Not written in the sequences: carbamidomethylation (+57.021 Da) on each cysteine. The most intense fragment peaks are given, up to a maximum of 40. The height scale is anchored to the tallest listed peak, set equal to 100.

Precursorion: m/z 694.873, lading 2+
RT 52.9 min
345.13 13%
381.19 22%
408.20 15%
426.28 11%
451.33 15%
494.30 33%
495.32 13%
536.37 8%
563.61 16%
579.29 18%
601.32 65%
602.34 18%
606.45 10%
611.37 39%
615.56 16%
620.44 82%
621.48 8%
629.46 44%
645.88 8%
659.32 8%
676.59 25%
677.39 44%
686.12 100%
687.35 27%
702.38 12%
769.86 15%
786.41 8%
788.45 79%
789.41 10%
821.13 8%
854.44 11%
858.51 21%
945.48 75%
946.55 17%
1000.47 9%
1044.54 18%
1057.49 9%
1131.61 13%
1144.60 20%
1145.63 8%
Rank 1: ASVSVSRTPDGSLL [near certain]
Formula: C58H101N17O22
Matched intensity: 55%
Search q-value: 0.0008
Taxon: Homo sapiens
Explained peaks:
345.13 13% b4
381.19 22% unknown
408.20 15% unknown
426.28 11% b5-H2O
451.33 15% unknown
494.30 33% unknown
495.32 13% unknown
536.37 8% unknown
563.61 16% unknown
579.29 18% unknown
601.32 65% y6
602.34 18% y6 iso1
606.45 10% unknown
611.37 39% unknown
615.56 16% unknown
620.44 82% unknown
621.48 8% unknown
629.46 44% b13++
645.88 8% unknown
659.32 8% unknown
676.59 25% unknown
677.39 44% unknown
686.12 100% p-H2O++
687.35 27% unknown
702.38 12% y7
769.86 15% unknown
786.41 8% unknown
788.45 79% b8
789.41 10% b8 iso1
821.13 8% unknown
854.44 11% unknown
858.51 21% y8
945.48 75% y9
946.55 17% y9 iso1
1000.47 9% b10
1044.54 18% y10
1057.49 9% b11
1131.61 13% y11
1144.60 20% b12
1145.63 8% b12 iso1

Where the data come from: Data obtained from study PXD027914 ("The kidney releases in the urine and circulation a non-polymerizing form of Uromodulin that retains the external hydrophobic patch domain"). Sampled organism(s): Homo sapiens. Recorded for this sample: method: Orbitrap Fusion Lumos, chymotrypsin digest, CID. Digestion: chymotrypsin. Fragmentation technique: CID. MS2 resolution: low (0.5 m/z tolerance).